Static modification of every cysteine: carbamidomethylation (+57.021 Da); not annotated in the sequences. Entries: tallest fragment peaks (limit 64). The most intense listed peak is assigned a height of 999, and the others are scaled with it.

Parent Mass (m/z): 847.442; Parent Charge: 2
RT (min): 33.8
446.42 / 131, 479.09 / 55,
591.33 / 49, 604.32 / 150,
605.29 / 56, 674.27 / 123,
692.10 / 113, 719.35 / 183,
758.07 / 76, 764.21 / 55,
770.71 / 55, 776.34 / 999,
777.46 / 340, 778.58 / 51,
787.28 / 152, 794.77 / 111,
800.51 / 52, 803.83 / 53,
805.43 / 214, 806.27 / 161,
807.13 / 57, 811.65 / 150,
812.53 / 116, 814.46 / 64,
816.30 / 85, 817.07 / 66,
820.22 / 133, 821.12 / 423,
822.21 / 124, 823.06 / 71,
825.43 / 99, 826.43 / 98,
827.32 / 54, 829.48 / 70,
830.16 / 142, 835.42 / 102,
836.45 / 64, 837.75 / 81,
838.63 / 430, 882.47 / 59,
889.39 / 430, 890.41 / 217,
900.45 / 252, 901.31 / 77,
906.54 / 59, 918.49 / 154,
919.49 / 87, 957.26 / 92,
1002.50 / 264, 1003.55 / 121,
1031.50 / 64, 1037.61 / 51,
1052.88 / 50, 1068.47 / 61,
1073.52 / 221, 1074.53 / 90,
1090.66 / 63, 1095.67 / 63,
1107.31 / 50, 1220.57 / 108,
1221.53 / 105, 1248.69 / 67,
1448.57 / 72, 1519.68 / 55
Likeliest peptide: LTDGSFALLGDGTSLAR
Match confidence: very strong, 99%
Alternative assignments: none
Modified residues: none
Explained intensity: 58%
Bonds covered: 10 of 16
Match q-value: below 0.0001
Fragment matches:
446.42 / 131 = ?, 479.09 / 55 = ?,
591.33 / 49 = ?, 604.32 / 150 = y6,
605.29 / 56 = y6 M+1, 674.27 / 123 = b7-H2O,
692.10 / 113 = ?, 719.35 / 183 = y7,
758.07 / 76 = ?, 764.21 / 55 = ?,
770.71 / 55 = ?, 776.34 / 999 = y8,
777.46 / 340 = y8 M+1, 778.58 / 51 = ?,
787.28 / 152 = b8-H2O, 794.77 / 111 = ?,
800.51 / 52 = ?, 803.83 / 53 = ?,
805.43 / 214 = b8, 806.27 / 161 = ?,
807.13 / 57 = ?, 811.65 / 150 = ?,
812.53 / 116 = ?, 814.46 / 64 = ?,
816.30 / 85 = ?, 817.07 / 66 = ?,
820.22 / 133 = ?, 821.12 / 423 = ?,
822.21 / 124 = ?, 823.06 / 71 = ?,
825.43 / 99 = ?, 826.43 / 98 = ?,
827.32 / 54 = ?, 829.48 / 70 = ?,
830.16 / 142 = ?, 835.42 / 102 = ?,
836.45 / 64 = ?, 837.75 / 81 = ?,
838.63 / 430 = precursor-H2O²⁺, 882.47 / 59 = ?,
889.39 / 430 = y9, 890.41 / 217 = y9 M+1,
900.45 / 252 = b9-H2O, 901.31 / 77 = b9-H2O M+1,
906.54 / 59 = ?, 918.49 / 154 = b9,
919.49 / 87 = b9 M+1, 957.26 / 92 = ?,
1002.50 / 264 = y10, 1003.55 / 121 = y10 M+1,
1031.50 / 64 = ?, 1037.61 / 51 = ?,
1052.88 / 50 = ?, 1068.47 / 61 = ?,
1073.52 / 221 = y11, 1074.53 / 90 = y11 M+1,
1090.66 / 63 = b11, 1095.67 / 63 = ?,
1107.31 / 50 = ?, 1220.57 / 108 = y12,
1221.53 / 105 = ?, 1248.69 / 67 = b13,
1448.57 / 72 = b15, 1519.68 / 55 = b16

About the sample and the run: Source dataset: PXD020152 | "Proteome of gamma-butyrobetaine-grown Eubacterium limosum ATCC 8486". The sample originates from Eubacterium limosum. Conditions of this sample: strain: ATCC 8486; genome: CP019962.1; material: cells; treatment: gamma-butyrobetaine as growth substrate; dose: 50 mM; medium: defined anaerobic low salt medium. The digest was prepared with trypsin. MS used: Orbitrap Fusion. Expect fragment mass errors of up to 0.5 m/z.